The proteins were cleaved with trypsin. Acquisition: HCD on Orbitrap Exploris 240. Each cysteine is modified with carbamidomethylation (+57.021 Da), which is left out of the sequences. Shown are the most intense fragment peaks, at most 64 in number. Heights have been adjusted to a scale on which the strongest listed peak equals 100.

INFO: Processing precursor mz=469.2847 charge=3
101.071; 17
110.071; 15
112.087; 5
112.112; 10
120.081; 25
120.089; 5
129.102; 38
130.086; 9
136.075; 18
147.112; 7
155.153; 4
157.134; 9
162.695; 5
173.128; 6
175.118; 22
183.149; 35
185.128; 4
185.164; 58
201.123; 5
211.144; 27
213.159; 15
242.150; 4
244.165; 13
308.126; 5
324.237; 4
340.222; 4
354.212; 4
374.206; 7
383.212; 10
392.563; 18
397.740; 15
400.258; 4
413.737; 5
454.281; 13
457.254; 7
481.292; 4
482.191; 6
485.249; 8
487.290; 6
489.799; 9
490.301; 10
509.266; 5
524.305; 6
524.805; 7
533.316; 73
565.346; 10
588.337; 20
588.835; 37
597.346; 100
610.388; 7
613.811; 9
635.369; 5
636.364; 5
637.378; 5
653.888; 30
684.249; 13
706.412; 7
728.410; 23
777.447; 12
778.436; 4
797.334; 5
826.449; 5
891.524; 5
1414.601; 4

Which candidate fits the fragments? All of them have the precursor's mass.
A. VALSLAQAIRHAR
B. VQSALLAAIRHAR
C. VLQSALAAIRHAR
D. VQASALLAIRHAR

VLQSALAAIRHAR, choice C.

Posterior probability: 99%
Peak labels:
mz,ion
101.071,imm. Q
110.071,imm. H
112.087,imm. R-NH3
157.134,AL-CO internal
175.118,y1
185.128,AL internal
185.164,a2
213.159,b2
242.150,LQ internal
383.212,y3
397.740,y7++
454.281,y8++
481.292,y9-NH3++
489.799,y9++
490.301,y9++ isotope
524.305,y10-H2O++
524.805,y10-NH3++
533.316,y10++
588.337,y11-H2O++
588.835,y11-NH3++
597.346,y11++
635.369,y5-NH3
653.888,y12++
706.412,y6-NH3
777.447,y7-NH3